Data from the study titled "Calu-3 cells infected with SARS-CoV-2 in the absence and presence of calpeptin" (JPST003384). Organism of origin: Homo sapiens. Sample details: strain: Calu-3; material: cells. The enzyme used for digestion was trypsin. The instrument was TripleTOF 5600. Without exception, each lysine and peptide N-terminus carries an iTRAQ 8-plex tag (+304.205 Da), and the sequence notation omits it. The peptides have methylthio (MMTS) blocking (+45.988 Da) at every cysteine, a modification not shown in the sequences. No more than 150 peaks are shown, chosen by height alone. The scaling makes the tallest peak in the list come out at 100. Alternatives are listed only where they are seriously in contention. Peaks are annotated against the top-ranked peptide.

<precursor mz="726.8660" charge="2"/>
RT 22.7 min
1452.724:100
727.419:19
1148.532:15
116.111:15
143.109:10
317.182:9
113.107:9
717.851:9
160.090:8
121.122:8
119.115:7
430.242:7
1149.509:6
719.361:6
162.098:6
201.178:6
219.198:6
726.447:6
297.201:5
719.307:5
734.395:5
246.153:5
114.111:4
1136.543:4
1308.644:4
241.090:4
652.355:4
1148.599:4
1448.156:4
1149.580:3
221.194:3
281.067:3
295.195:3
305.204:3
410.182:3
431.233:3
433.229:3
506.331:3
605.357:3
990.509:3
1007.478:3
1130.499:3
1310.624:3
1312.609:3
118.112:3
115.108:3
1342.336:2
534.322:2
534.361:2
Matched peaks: 113.107 reporter ion, 114.111 reporter ion, 115.108 reporter ion, 116.111 reporter ion, 118.112 reporter ion, 119.115 reporter ion, 121.122 reporter ion, 246.153 y2, 506.331 a3, 534.322 b3, 605.357 b4, 717.851 precursor-H2O(2+), 734.395 b5, 1007.478 b8, 1136.543 b9, 1452.724 precursor
Shortlist:
  GTAAESGEEAAR [highly likely, 90%]
Modifications: only the fixed ones | Mass error: +1.1 ppm | Matched intensity: 51% | Backbone bonds with an ion: 6 of 11 | Protein: Beta/gamma crystallin domain-containing protein 1 (CRYBG1, Q9Y4K1) | Location: 554-565 | Taxon: Homo sapiens | Residues whose order the peaks leave open: G1-A3, S6-E8, A11-R12